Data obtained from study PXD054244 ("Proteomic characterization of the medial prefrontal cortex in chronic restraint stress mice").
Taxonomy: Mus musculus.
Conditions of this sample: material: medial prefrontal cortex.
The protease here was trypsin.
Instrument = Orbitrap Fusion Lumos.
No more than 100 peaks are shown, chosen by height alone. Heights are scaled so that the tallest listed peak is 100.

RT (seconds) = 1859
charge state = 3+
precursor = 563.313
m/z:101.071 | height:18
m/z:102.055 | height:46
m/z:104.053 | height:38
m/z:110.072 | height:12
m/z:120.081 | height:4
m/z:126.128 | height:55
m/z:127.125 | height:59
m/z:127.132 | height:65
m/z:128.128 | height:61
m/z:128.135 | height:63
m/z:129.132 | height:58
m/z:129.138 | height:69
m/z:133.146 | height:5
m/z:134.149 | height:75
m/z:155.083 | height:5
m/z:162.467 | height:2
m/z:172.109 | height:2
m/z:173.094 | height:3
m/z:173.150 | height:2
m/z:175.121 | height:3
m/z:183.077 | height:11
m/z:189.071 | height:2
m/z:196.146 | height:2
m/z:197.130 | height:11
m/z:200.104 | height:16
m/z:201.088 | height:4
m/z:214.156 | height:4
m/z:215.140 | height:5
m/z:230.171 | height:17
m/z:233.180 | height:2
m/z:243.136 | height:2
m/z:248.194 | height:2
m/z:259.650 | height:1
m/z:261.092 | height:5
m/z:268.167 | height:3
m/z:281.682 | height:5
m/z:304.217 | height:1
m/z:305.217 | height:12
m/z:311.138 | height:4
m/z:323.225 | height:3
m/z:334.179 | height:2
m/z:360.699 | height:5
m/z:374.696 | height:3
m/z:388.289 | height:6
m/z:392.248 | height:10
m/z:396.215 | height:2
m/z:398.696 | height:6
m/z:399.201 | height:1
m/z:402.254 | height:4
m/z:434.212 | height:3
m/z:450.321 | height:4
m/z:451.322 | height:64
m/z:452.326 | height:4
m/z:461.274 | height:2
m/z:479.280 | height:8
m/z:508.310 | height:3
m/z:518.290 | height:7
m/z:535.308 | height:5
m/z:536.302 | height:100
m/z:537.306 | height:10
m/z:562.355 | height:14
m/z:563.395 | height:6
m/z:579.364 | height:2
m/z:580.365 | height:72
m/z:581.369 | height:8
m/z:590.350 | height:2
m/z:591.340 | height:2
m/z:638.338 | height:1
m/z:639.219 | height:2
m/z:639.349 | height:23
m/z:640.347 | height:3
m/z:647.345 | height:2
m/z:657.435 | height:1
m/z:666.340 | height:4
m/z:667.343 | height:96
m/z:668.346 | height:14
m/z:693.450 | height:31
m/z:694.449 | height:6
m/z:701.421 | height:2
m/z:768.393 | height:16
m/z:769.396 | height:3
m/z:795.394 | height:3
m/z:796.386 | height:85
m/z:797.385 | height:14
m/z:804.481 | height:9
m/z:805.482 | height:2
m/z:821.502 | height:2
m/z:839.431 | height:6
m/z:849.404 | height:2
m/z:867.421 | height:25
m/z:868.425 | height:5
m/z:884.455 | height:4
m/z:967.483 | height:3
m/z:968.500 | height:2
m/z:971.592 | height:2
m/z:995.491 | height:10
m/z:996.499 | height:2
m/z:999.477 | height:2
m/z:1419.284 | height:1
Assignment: (+304.21)-SSGMEAQLEK(+304.21)
Estimated probability: 99%
Monoisotopic mass: 1686.9108 Da | Bonds covered: 9 of 9 | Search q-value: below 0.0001 | From protein: Cortactin-binding protein 2 (Cttnbp2, B9EJA2) | Protein positions: 219-228 | Taxon: Mus musculus | Measured neutral mass: 1686.917 Da | Order not shown by the fragments: none
Assigned peaks: Q immonium = 101.071; E immonium = 102.055; M immonium = 104.053; reporter ion = 126.128; reporter ion = 127.125; reporter ion = 127.132; reporter ion = 128.128; reporter ion = 128.135; reporter ion = 129.132; reporter ion = 129.138; reporter ion = 133.146; reporter ion = 134.149; internal-AQ-CO = 172.109; internal-EA-CO = 173.094; internal-EA-H2O = 183.077; internal-GM = 189.071; internal-AQ = 200.104; internal-EA = 201.088; internal-LE-CO = 215.140; internal-LE = 243.136; internal-ME = 261.092; y2-H2O^2 = 281.682; tag ion = 305.217; b1 = 392.248; y4-H2O^2 = 402.254; y1 = 451.322; y1 isotope = 452.326; b2-H2O = 461.274; b2 = 479.280; a3 = 508.310; b3-H2O = 518.290; b3 = 536.302; b3 isotope = 537.306; y2-H2O = 562.355; y2 = 580.365; y2 isotope = 581.369; a4 = 639.349; a4 isotope = 640.347; b4 = 667.343; b4 isotope = 668.346; y3 = 693.450; y3 isotope = 694.449; a5 = 768.393; a5 isotope = 769.396; b5 = 796.386; b5 isotope = 797.385; y4-NH3 = 804.481; y4-NH3 isotope = 805.482; y4 = 821.502; a6 = 839.431; b6-H2O = 849.404; b6 = 867.421; b6 isotope = 868.425; a7 = 967.483; b7 = 995.491; b7 isotope = 996.499